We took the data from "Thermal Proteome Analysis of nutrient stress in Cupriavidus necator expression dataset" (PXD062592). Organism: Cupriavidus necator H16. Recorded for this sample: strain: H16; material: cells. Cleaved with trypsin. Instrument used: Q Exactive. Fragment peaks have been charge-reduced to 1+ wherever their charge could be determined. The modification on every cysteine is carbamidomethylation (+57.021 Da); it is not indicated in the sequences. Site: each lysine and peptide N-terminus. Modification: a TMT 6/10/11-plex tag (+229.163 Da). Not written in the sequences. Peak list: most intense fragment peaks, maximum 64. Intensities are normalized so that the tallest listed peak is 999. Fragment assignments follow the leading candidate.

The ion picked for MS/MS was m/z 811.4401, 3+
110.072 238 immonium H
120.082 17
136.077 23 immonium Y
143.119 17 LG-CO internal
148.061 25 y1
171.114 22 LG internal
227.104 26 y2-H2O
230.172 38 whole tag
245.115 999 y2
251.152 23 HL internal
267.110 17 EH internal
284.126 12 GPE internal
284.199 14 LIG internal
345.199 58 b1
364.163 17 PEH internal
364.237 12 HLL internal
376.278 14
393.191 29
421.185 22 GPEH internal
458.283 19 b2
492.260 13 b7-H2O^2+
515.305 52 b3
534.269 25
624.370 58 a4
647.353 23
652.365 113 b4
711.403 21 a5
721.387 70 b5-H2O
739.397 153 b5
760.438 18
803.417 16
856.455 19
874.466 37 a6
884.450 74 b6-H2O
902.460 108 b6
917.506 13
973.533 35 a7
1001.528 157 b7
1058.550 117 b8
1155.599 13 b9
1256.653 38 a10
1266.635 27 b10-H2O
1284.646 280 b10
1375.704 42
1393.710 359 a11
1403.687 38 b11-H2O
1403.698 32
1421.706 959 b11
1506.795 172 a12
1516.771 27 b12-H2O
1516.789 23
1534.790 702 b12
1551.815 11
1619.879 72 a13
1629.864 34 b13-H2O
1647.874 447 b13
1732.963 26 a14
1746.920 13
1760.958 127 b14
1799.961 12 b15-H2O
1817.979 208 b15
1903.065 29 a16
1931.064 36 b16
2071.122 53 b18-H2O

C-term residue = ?
E (glutamate).

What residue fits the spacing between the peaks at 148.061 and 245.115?
Here the gap is 97.054, a match for proline (P) with its residue mass of 97.053.

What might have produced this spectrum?
DLGHSYVGPEHLLIGLASVPE, secure, 99%

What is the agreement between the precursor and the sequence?
By calculation the m/z is 811.4389, which means an error of +1.4 ppm.

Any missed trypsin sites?
No missed sites.